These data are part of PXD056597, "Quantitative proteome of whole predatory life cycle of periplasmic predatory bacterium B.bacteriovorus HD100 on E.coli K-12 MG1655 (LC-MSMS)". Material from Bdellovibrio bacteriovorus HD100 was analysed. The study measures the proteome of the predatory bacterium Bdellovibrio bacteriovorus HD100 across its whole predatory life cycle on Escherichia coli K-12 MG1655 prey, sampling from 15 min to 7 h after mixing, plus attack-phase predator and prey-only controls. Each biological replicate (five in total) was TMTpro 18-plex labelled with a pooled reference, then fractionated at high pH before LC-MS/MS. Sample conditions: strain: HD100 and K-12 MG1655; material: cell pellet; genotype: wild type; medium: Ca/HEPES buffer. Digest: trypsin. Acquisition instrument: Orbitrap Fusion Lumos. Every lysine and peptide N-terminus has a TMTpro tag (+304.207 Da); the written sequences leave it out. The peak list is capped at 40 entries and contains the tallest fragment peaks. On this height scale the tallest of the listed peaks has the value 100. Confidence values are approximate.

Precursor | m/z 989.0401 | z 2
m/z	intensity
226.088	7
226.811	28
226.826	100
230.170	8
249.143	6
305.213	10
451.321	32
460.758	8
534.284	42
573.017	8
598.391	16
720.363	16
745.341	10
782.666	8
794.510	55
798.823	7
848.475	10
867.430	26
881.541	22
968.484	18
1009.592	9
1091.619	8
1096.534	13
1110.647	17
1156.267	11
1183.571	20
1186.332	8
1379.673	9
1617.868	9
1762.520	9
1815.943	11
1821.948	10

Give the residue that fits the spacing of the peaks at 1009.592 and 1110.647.
The gap equals 101.055 and corresponds to threonine (T), which has a residue mass of 101.048.

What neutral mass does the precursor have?
Subtract 1.00728 from the m/z and multiply the result by 2: 1976.066 Da.

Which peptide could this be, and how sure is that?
{"NDWFTQSPVFK": 0.99}

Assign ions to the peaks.
305.213 is whole tag | 451.321 is y1 | 534.284 is b2 | 598.391 is y2 | 720.363 is b3 | 794.510 is y4 | 867.430 is b4 | 881.541 is y5 | 968.484 is b5 | 1009.592 is y6 | 1096.534 is b6 | 1110.647 is y7 | 1183.571 is b7

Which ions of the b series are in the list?
b2, b3, b4, b5, b6 and b7.

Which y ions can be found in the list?
y1, y2, y4, y5, y6 and y7.

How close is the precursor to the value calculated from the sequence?
Calc. m/z 989.0399, error +0.2 ppm.